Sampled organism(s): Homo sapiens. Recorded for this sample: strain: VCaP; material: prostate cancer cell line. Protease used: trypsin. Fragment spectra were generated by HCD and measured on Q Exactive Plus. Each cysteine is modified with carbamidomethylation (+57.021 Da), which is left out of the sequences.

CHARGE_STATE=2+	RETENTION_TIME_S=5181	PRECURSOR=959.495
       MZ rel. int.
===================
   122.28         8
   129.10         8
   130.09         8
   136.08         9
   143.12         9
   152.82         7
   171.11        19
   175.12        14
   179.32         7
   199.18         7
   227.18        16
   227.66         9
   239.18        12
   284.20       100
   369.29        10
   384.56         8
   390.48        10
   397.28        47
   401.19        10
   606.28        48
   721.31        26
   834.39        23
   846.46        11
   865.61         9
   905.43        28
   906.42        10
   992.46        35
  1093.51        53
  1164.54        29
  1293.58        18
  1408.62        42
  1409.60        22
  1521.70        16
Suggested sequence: GIILLDEATSALDTSNER, probability 0.99
PTMs: none; Chemical formula: C80H136N22O32; Calculated mass: 1916.9691 Da; Explained intensity: 78%; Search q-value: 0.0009; Protein match: ATP-binding cassette sub-family B member 6 (ABCB6, Q9NP58); Location: 746-763; Observed mass: 1916.975 Da
Identified fragments: b3+ (284.20); y10+ (1093.51); y5+ (606.28); b4+ (397.28); y13+ (1408.62); y9+ (992.46); y11+ (1164.54); y8+ (905.43); y6+ (721.31); y7+ (834.39); b2+ (171.11); y12+ (1293.58); int II (227.18); y14+ (1521.70); y1+ (175.12); a4+ (369.29); a2+ (143.12); int II-CO (199.18)